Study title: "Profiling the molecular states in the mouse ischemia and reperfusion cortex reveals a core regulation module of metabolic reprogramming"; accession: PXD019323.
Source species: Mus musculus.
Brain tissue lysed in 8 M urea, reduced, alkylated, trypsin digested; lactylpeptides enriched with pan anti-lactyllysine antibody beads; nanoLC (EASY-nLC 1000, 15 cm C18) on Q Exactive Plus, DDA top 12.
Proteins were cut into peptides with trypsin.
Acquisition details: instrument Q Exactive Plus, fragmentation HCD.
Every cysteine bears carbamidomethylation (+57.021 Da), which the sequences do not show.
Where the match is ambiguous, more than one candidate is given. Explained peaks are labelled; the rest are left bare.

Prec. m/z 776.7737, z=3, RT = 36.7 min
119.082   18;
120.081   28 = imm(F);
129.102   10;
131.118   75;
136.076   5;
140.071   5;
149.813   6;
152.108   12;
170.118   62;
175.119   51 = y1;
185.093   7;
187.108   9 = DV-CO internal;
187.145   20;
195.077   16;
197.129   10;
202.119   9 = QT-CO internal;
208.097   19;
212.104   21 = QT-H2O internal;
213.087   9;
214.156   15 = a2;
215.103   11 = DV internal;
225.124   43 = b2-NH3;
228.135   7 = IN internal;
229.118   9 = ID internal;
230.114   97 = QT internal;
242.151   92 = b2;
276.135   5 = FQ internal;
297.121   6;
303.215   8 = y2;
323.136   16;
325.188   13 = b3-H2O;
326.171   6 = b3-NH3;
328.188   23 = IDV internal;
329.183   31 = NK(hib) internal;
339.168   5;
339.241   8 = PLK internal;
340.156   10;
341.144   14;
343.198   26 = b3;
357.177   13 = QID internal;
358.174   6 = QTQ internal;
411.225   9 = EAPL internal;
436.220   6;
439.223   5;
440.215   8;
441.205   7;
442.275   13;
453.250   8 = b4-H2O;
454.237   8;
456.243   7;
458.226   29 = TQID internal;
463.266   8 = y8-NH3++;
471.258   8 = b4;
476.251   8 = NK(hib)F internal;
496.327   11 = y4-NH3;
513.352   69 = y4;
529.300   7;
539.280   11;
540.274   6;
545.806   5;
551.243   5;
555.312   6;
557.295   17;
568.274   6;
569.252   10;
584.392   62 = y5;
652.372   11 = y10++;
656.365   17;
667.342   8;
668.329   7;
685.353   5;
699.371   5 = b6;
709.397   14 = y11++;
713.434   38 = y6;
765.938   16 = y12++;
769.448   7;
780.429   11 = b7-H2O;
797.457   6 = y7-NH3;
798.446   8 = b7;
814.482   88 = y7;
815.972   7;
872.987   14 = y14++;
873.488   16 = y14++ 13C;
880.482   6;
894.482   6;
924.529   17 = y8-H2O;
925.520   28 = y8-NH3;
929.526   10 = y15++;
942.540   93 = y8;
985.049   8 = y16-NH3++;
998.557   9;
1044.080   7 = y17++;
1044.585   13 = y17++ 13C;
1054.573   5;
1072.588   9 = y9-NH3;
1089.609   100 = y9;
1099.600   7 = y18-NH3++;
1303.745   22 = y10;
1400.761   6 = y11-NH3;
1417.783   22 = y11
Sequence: IQTQIDVINK(hib)FQTEAPLKR
Estimated probability: 90%
Molecular formula: C104H174N28O32
Share of listed intensity explained: 71%
Cleavages seen: 16 of 18
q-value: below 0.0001
Protein match: Calcium-transporting ATPase (Atp2b4, E9Q828)
Location: 1101-1119
Species: Mus musculus